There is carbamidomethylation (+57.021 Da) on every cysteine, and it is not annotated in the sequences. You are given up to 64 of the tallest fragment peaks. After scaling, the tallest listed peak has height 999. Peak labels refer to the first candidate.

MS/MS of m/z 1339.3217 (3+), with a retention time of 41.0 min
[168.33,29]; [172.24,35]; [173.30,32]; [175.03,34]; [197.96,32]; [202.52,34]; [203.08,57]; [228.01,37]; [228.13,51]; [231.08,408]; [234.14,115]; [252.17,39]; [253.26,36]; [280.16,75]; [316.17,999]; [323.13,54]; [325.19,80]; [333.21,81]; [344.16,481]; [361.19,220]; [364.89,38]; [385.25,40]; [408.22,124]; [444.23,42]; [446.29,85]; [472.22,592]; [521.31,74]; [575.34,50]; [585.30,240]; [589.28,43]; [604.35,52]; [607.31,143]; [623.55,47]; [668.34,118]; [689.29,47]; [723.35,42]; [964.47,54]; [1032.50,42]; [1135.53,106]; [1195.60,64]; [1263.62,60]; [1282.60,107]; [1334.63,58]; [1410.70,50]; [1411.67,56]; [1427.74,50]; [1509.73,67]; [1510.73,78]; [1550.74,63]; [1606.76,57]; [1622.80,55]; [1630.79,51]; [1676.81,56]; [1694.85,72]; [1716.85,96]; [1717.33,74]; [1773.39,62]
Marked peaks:
234.14,y2
333.21,y3
446.29,y4
575.34,y5
964.47,y9
1135.53,y11
1282.60,y12
1509.73,y14
1622.80,y15
231.08,b2
344.16,b3
472.22,b4
585.30,b5
1676.81,y16-17
668.34,b6-18
203.08,a2
316.17,a3
444.23,a4
228.13,int. IN
1510.73,y14 isotope
Candidate: [Acetyl]-MGLQLTAEEIYSINHHSLKDAIVQFNGGCTAEIVSK
Reliability: 0.40
Precursor neutral mass: 4014.943 Da

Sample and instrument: The sample is from Flavobacterium johnsoniae UW101. Conditions of this sample: strain: UW101; material: soluble fraction; extract: SDS-PAGE gel bands, trypsin digest. Protease used: trypsin. The instrument in this experiment was Orbitrap Fusion Lumos.